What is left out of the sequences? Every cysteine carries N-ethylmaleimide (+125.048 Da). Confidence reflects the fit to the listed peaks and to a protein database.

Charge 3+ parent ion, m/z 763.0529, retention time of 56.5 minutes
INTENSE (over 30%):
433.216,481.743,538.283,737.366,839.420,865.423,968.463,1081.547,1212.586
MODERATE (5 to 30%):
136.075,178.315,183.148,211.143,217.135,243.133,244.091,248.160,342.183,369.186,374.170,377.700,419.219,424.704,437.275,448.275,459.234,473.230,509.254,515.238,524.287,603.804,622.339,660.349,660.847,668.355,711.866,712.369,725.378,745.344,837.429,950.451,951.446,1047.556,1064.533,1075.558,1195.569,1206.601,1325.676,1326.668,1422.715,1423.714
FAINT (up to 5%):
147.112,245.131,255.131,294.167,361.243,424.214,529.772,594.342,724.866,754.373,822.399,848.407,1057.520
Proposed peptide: RHGSALDQPIMLENGGYSLTK (confidence 99%)
PTMs: none | Molecular formula: C98H159N29O32S | Precursor mass error: -2.5 ppm | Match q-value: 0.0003 | Precursor neutral mass: 2286.137 Da | Residues whose order the peaks leave open: R1-H2, G3-A5, G16-Y17
What each peak is: b8 (865.42); b8²⁺ (433.22); y11 (1212.59); b7 (737.37); y9 (968.46); y10 (1081.55); y8 (839.42); b9²⁺ (481.74); b10²⁺ (538.28); y7 (725.38); internal PI-CO (183.15); b11²⁺ (603.80); b7²⁺ (369.19); b10 (1075.56); b6 (622.34); y4 (448.28); y13+i (1423.71); internal PI (211.14); b11 (1206.60); b5 (509.25); b12²⁺+i (660.85); y13 (1422.72); y13²⁺+i (712.37); y2 (248.16); y9-H2O+i (951.45); internal PIM (342.18); y6 (668.36); y9-H2O (950.45); internal IM-CO (217.14); y12 (1325.68); b12²⁺ (660.35); b9-NH3²⁺ (473.23); y13²⁺ (711.87); a8 (837.43); imm(Y) (136.08); y11-NH3 (1195.57); b8-NH3²⁺ (424.70); internal LE (243.13); internal MLE (374.17); internal DQ (244.09); y8-NH3 (822.40); b2 (294.17); y3 (361.24); internal IM (245.13); b8-H2O²⁺ (424.21); b5²⁺ (255.13); y1 (147.11); a6 (594.34); b13²⁺ (724.87); b10-NH3²⁺ (529.77)

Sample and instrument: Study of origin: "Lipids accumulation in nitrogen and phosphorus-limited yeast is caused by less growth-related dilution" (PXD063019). Species listed for the study: Yarrowia lipolytica and Rhodotorula toruloides. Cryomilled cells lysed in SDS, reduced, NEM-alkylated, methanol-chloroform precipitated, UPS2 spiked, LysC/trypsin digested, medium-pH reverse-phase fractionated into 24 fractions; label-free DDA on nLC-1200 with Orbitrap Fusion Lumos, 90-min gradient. Digestion protease: trypsin. Peptide fragmentation: HCD.